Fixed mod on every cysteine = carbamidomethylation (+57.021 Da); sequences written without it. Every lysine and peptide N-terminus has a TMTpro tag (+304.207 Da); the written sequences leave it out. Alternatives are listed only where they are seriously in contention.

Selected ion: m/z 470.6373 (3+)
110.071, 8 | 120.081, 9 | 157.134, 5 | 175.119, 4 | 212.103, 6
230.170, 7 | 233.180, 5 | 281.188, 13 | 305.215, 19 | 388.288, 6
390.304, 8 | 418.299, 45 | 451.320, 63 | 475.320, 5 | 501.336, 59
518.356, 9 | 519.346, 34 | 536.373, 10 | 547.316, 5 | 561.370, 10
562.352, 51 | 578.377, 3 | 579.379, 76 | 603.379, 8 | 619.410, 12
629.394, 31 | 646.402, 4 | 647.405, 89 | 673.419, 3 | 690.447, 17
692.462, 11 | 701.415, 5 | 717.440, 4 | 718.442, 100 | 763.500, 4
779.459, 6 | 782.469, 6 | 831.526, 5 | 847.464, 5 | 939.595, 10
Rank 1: ITQALQK - fairly high, 90%; alternatively LTQAIQK - very low, 5%
Precursor error: +0.1 ppm; Bond coverage: 6 of 6; Precursor neutral mass: 1408.890 Da; Order taken from the database: none
Fragment matches, taking the likeliest candidate: 451.320 y1, 579.379 y2, 692.462 y3, 763.500 y4, 418.299 b1, 519.346 b2, 647.405 b3, 718.442 b4, 831.526 b5, 561.370 y2-H2O, 562.352 y2-NH3, 501.336 b2-H2O, 629.394 b3-H2O, 701.415 b4-NH3, 390.304 a1, 619.410 a3, 690.447 a4, 305.215 whole tag

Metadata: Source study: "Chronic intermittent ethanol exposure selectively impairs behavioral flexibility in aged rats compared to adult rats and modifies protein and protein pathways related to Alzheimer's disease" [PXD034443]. Sample source (organism): Rattus norvegicus. Cleaved with trypsin. MS instrument: Q Exactive HF.